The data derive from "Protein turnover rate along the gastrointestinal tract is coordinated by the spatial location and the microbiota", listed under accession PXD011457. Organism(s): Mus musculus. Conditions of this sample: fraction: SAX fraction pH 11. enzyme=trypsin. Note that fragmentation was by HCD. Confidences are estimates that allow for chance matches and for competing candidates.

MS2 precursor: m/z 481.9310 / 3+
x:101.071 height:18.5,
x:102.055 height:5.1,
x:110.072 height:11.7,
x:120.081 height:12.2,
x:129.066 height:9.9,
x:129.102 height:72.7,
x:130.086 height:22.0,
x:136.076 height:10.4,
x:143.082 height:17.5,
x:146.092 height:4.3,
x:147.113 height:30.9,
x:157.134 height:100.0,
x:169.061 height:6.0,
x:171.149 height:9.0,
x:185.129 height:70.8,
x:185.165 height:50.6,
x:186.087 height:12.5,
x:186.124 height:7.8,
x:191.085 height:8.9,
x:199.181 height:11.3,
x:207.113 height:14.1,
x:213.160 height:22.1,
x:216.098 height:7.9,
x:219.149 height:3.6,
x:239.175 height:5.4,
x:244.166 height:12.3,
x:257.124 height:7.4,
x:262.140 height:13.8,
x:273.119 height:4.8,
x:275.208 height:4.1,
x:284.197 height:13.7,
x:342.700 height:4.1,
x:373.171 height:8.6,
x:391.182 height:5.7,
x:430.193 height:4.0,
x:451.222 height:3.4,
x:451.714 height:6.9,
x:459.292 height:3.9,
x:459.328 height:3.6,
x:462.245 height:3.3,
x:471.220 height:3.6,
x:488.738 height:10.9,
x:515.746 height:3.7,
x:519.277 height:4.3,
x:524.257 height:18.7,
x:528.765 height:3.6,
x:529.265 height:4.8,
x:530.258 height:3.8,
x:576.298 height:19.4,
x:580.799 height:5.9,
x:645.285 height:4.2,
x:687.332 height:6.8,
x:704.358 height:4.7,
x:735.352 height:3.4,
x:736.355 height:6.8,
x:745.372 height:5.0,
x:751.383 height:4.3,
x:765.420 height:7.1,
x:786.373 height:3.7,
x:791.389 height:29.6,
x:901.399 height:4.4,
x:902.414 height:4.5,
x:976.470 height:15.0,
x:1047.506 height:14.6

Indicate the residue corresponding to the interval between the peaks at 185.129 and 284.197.
gap=99.068; residue=valine (V); residue mass=99.068

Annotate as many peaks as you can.
y1 147.113, y2 262.140, y3 391.182, y4 519.277, y5 576.298, y6 704.358, y7 791.389, y9 976.470, y9++ 488.738, y10 1047.506, y10++ 524.257, y11++ 580.799, b2 185.129, b3 284.197, y1-H2O 129.102, y1-NH3 130.086, y3-H2O 373.171, y6-NH3 687.332, y8-NH3 902.414, y8-H2O++ 451.222, y8-NH3++ 451.714, y10-NH3++ 515.746, a2 157.134, internal-AG 129.066, internal-LV-CO 185.165, internal-GQ 186.087, internal-GK 186.124, internal-LV 213.160, internal-QS 216.098, internal-AGQ 257.124, internal-GQS 273.119, internal-GKED 430.193, immonium Q 101.071, immonium E 102.055

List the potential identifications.
ALVLAGQSQGKEDK
Posterior probability: 99%
Alternative assignments: n/a

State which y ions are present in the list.
y1, y2, y3, y4, y5, y6, y7, y9, y10 and y11.

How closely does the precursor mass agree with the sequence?
Calculated m/z: 481.9316; error: -1.2 ppm.